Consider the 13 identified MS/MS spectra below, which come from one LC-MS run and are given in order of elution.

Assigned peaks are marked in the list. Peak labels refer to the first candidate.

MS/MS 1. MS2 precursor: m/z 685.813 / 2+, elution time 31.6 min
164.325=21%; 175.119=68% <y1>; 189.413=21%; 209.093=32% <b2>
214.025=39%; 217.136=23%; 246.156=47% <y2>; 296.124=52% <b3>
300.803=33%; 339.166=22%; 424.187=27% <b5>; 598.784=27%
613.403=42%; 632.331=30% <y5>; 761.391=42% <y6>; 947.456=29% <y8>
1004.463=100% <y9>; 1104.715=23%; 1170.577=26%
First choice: (pyro)-QPSAGGEEEEKAR, probability 99%

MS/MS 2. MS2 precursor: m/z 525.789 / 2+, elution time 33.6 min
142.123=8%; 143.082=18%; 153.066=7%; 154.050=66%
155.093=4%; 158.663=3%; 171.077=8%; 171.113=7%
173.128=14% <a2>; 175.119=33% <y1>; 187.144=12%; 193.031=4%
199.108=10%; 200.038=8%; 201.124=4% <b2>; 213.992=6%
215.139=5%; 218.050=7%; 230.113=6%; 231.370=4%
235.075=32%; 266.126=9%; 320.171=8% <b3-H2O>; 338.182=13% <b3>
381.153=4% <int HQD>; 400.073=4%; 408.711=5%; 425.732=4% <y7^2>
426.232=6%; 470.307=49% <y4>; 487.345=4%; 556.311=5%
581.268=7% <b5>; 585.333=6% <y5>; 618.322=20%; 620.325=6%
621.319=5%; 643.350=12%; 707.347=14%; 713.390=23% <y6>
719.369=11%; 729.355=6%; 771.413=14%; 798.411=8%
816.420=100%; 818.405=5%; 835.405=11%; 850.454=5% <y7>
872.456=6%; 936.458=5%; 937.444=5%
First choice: SLHQDPVVR, probability 99%

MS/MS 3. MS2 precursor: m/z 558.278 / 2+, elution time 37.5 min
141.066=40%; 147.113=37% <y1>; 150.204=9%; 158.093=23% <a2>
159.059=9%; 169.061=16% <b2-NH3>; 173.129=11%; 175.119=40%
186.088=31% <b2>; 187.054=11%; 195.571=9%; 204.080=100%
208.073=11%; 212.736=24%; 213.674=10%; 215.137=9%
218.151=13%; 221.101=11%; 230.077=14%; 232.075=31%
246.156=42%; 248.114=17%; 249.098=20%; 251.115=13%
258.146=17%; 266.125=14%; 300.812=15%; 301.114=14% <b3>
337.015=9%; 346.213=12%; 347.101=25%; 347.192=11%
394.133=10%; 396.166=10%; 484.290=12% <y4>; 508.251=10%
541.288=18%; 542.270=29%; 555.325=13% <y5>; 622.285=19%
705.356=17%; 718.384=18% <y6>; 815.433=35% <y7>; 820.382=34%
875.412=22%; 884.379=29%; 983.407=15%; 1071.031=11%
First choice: ANDPYAHLSK, probability 99%

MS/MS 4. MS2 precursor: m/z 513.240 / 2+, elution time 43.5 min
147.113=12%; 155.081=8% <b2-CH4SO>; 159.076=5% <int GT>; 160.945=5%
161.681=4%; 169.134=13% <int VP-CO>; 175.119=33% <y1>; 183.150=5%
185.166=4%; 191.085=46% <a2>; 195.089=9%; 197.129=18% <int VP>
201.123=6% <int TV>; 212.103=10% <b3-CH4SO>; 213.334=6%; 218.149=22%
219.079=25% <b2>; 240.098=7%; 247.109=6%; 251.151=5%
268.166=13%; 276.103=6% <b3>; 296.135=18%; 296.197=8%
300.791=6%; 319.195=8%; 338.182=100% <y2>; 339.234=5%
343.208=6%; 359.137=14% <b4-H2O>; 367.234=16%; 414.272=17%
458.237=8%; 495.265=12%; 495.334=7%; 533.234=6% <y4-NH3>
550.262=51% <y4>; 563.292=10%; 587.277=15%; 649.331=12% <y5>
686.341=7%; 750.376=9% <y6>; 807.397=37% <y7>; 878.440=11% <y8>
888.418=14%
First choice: M(ox)AGTVPDYR, probability 99%

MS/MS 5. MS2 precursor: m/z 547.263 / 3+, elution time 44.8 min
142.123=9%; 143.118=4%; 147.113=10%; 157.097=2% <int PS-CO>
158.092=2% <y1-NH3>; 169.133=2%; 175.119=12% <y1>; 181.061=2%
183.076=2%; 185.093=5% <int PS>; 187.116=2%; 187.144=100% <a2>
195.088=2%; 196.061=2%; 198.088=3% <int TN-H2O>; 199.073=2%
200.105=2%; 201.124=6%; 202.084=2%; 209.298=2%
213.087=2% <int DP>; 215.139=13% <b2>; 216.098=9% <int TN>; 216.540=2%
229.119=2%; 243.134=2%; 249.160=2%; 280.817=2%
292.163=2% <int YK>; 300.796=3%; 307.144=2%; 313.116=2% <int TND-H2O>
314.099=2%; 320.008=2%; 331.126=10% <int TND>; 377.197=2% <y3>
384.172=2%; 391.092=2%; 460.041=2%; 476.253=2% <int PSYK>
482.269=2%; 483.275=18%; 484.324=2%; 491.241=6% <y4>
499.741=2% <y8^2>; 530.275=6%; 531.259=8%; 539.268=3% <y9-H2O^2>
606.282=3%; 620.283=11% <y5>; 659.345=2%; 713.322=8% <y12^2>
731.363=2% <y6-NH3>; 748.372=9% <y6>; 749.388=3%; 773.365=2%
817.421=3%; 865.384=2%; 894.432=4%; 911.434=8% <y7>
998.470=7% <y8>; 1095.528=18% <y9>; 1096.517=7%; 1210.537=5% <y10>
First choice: TITNDPSYKENAMR, probability 99%

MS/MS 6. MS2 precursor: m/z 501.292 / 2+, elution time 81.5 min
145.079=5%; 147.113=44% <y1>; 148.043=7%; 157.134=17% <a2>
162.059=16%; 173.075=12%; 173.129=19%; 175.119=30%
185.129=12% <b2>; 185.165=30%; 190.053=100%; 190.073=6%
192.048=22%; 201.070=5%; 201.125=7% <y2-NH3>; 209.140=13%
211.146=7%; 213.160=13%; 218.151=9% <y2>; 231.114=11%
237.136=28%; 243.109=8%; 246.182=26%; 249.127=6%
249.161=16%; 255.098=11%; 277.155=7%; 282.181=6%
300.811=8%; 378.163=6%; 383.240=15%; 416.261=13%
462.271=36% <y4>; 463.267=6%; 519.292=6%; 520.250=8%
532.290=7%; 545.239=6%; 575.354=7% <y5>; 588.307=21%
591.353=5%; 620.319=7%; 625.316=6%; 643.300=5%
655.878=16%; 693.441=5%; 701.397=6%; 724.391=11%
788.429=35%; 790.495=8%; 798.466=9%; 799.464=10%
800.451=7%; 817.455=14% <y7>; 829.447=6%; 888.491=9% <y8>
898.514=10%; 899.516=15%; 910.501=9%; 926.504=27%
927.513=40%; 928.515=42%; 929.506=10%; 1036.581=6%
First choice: LANQLPFAK, probability 99%
Probable second peptide in the scan: VLSIGDGIAR (2+, m/z 500.79): 175.12 (y1); 213.16 (b2); 416.26 (y4); 588.31 (y6); 701.40 (y7); 788.43 (y8)

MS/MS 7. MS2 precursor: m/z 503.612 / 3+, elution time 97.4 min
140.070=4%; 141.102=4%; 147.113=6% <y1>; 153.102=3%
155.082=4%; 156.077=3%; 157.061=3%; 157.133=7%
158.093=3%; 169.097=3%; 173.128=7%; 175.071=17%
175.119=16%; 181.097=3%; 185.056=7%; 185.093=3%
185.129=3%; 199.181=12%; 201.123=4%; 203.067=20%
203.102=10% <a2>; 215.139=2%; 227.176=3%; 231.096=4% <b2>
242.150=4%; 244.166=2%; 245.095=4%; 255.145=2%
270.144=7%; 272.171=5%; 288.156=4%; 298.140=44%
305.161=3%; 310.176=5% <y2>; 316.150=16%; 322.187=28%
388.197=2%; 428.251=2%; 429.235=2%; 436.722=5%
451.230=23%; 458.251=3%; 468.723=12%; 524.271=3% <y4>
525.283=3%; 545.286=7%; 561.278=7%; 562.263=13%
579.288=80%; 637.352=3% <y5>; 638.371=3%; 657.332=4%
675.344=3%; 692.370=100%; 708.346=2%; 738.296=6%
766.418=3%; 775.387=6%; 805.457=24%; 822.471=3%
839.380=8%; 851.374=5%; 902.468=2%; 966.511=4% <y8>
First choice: TEALKDLTLDVYK, probability 90%
Probable second peptide in the scan: DSLLQEFR (2+, m/z 504.26): 175.12 (y1); 203.07 (b2); 316.15 (b3); 322.19 (y2); 429.24 (b4); 451.23 (y3); 579.29 (y4); 692.37 (y5); 805.46 (y6)

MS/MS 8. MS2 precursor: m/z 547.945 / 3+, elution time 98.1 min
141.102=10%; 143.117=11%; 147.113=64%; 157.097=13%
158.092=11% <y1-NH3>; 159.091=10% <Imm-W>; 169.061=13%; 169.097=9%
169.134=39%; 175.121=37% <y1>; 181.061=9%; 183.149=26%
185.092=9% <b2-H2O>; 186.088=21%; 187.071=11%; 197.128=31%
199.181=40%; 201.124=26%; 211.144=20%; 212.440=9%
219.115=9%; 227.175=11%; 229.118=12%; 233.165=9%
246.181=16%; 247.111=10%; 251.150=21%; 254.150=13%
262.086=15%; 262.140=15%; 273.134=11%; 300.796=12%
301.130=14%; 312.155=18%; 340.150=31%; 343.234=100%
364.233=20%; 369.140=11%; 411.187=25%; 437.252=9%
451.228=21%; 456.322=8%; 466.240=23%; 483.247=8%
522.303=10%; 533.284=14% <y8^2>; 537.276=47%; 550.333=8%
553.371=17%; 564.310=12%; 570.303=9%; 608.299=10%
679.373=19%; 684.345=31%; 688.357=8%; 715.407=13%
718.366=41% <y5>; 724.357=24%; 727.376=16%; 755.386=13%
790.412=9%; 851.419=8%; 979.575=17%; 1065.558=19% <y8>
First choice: TTNM(ox)LPLHPYWPR, probability 90%
Probable second peptide in the scan: ATIHVSDIQELYVR (3+, m/z 548.63): 437.25 (y3); 522.30 (b5); 550.33 (y4); 679.37 (y5); 724.36 (b7)

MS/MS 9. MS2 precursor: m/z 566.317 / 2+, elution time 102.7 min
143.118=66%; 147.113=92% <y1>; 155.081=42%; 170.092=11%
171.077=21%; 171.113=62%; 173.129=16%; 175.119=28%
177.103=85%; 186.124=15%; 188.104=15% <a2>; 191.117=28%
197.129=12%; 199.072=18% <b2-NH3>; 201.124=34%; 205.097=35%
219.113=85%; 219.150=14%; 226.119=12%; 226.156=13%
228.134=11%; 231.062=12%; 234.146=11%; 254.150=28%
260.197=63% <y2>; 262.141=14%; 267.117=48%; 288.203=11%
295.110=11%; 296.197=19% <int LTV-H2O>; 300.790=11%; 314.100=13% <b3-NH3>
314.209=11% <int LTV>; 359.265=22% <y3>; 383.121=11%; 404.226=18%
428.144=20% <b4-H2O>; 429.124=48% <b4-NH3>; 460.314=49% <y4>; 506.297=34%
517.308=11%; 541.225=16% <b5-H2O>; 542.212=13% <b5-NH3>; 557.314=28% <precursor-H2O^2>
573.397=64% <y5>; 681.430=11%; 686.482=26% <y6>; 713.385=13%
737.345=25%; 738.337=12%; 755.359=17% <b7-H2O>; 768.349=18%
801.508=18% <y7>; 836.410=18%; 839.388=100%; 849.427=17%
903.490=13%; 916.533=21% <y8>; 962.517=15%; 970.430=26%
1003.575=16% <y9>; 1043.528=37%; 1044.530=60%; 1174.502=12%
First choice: QSDDILTVLK, probability 99%

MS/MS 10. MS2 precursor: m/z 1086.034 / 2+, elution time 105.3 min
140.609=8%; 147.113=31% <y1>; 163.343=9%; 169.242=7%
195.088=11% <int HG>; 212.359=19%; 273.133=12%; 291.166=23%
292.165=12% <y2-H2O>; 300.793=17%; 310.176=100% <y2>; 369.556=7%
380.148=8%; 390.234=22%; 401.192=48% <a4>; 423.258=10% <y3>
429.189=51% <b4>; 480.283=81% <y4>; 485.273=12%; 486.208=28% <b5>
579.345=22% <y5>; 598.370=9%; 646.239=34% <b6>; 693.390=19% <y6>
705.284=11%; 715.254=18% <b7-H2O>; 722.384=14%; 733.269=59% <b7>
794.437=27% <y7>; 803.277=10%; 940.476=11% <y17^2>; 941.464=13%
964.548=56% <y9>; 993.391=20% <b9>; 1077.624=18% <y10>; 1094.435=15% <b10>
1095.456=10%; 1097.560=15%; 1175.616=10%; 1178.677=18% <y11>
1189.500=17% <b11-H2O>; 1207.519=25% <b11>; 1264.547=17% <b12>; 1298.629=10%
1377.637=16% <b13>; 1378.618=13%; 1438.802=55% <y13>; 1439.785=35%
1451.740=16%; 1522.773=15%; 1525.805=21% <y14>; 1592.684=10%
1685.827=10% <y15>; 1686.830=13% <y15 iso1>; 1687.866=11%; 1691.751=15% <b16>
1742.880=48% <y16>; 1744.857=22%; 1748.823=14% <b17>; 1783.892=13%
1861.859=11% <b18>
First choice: GAYHGC(cam)SPYTLGLTNVGIYK, probability 99%

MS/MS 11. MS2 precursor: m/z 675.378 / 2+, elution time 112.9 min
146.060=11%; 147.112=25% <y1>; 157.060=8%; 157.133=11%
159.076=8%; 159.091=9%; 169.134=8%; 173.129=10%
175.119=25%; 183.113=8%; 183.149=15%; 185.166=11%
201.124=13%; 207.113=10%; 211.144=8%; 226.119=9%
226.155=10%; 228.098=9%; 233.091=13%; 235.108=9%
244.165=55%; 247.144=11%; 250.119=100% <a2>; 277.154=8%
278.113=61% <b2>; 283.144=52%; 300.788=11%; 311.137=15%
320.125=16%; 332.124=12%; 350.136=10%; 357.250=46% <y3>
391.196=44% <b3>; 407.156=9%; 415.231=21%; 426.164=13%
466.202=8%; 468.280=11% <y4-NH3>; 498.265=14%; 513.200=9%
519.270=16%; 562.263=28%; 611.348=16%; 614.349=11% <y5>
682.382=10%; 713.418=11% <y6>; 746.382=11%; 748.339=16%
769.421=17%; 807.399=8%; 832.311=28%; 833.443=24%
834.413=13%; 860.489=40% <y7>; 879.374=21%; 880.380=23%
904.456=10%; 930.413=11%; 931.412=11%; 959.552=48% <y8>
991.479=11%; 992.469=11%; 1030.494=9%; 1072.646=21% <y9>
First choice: NYIVFVEQPLK, probability 95%
Probable second peptide in the scan: YFDSFGDLSSASAIM(ox)GNPK (3+, m/z 674.98): 244.17 (y2); 311.14 (b2); 415.23 (y4); 426.16 (b3); 513.20 (b4); 562.26 (y5); 746.38 (y7); 832.31 (b7); 904.46 (y9)

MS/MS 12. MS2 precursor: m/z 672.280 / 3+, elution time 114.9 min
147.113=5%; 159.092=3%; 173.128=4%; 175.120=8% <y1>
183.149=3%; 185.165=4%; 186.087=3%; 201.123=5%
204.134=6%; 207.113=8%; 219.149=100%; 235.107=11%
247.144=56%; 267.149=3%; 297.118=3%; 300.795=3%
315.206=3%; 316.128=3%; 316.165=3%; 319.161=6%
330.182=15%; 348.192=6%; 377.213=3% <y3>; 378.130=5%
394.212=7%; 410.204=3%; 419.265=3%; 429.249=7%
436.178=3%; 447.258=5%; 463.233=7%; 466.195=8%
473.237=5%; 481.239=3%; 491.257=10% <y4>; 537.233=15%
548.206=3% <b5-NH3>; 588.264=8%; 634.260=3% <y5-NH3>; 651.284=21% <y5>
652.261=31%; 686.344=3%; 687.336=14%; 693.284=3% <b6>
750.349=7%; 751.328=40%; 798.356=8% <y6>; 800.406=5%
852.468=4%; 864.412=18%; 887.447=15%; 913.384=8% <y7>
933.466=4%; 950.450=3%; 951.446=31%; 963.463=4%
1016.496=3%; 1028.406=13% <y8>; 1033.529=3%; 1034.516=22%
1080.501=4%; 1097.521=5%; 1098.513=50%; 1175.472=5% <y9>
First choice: ESYGQQFFDDFC(cam)NTTR, probability 90%

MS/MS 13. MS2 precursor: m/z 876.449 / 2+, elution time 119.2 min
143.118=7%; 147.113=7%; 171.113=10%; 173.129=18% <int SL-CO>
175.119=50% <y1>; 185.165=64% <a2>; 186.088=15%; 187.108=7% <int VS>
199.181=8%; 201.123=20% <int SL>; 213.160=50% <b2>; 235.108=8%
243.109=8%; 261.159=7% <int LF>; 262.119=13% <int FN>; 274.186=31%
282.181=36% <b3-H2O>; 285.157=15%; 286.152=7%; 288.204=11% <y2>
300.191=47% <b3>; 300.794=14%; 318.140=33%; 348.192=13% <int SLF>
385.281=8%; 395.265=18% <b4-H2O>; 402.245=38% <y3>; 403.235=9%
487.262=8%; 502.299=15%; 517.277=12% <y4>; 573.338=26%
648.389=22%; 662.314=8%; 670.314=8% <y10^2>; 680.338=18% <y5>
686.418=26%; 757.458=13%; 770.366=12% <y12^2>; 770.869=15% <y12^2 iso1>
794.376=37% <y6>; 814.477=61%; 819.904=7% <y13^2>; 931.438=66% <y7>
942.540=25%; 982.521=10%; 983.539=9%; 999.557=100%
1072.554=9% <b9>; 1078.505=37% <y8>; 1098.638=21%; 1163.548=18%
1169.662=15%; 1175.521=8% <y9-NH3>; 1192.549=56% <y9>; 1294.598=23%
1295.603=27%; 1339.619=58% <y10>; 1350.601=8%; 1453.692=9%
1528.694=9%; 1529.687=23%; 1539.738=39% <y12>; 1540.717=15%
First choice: LVSLFNFHNYDNLR, probability 99%

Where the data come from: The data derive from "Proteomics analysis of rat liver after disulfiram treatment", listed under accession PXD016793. The sample was prepared from Rattus norvegicus. Experimental condition: strain: Sprague-Dawley; material: liver; treatment: disulfiram; dose: 100 mg/kg body weight; medium: standard diet; time: 12 weeks. The protease here was trypsin. Fragment spectra were generated by HCD and measured on Q Exactive.